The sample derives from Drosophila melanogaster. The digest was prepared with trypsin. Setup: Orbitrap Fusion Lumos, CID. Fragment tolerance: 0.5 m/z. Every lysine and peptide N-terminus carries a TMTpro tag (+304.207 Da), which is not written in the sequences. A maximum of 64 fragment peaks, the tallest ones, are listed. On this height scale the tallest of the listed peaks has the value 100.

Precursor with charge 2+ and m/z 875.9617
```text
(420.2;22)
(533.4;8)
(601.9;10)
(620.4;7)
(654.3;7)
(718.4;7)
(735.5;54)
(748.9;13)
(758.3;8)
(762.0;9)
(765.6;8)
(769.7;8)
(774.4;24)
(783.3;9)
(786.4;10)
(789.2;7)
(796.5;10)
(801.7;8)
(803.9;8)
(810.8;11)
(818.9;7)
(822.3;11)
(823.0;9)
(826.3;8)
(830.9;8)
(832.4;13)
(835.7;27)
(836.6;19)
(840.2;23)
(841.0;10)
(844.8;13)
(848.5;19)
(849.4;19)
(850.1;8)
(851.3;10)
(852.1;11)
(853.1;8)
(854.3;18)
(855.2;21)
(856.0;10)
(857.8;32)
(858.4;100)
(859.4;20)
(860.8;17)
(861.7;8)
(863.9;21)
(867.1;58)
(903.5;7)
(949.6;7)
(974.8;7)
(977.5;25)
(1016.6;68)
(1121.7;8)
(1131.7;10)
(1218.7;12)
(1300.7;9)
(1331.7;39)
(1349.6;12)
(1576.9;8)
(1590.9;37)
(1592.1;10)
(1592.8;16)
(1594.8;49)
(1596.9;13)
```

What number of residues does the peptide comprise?
Residue count: 13.

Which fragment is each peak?
420.2: b1; 533.4: b2; 620.4: b3; 718.4: b4-NH3; 735.5: b4; 774.4: y7; 848.5: b5; 867.1: precursor-H2O²⁺; 903.5: y8; 949.6: a6; 977.5: b6; 1016.6: y9; 1121.7: b8; 1131.7: y10; 1218.7: y11; 1331.7: y12; 1349.6: b10; 1576.9: b12

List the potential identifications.
DLSDLEGSVENLR (confidence 0.99)

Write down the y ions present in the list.
y7, y8, y9, y10, y11 and y12.

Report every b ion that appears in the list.
b1, b2, b3, b4, b5, b6, b8, b10 and b12.

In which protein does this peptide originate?
Coiled-coil domain-containing protein CG32809 (CG32809, Q7KW14), residues 649 to 661 (shared; other genes: 7).

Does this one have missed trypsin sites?
None present.